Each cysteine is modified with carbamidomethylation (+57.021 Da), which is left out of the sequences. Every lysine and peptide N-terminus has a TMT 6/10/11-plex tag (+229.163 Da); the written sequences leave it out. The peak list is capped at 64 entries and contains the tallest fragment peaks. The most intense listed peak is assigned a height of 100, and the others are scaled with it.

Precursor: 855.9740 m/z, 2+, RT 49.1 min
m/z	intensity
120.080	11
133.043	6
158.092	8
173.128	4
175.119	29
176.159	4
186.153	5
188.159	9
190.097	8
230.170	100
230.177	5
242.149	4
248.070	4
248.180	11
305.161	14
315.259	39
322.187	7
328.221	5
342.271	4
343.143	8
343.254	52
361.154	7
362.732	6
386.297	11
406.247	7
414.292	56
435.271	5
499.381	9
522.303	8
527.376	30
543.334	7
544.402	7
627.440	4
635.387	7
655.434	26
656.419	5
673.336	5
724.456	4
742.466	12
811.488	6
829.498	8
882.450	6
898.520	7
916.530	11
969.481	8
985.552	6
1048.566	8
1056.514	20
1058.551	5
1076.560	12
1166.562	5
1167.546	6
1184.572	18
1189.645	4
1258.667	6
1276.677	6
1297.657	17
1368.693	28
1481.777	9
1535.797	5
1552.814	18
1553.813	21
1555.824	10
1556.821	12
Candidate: LALQSSSCLSLFR
Match probability: 99%
Mods: only the fixed ones
Formula: C72[13C]4H128N19[15N]O22S
Matched intensity: 79%
Backbone bonds with an ion: 12 of 12
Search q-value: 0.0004
From protein: Nck-associated protein 1 (Nckap1, P55161)
Precursor neutral mass: 1709.933 Da
Residues whose order the peaks leave open: none
Explained peaks: 120.080 (F immonium), 133.043 (C(cam) immonium), 158.092 (y1-NH3), 175.119 (y1), 230.170 (tag ion), 242.149 (int. LQ), 248.070 (int. SC), 305.161 (y2-NH3), 315.259 (a1), 322.187 (y2), 343.143 (int. SCL-H2O), 343.254 (b1), 361.154 (int. SCL), 386.297 (a2), 414.292 (b2), 435.271 (y3), 499.381 (a3), 522.303 (y4), 527.376 (b3), 627.440 (a4), 635.387 (y5), 655.434 (b4), 724.456 (b5-H2O), 742.466 (b5), 811.488 (b6-H2O), 829.498 (b6), 882.450 (y7), 898.520 (b7-H2O), 916.530 (b7), 969.481 (y8), 1048.566 (a8), 1056.514 (y9), 1058.551 (b8-H2O), 1076.560 (b8), 1166.562 (y10-H2O), 1167.546 (y10-NH3), 1184.572 (y10), 1189.645 (b9), 1258.667 (b10-H2O), 1276.677 (b10), 1297.657 (y11), 1368.693 (y12)

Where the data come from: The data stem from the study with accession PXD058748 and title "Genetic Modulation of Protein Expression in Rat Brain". The sample comes from Rattus norvegicus. The sample: material: whole brain. The sample was digested using trypsin. Data were collected with HCD fragmentation on Orbitrap Fusion.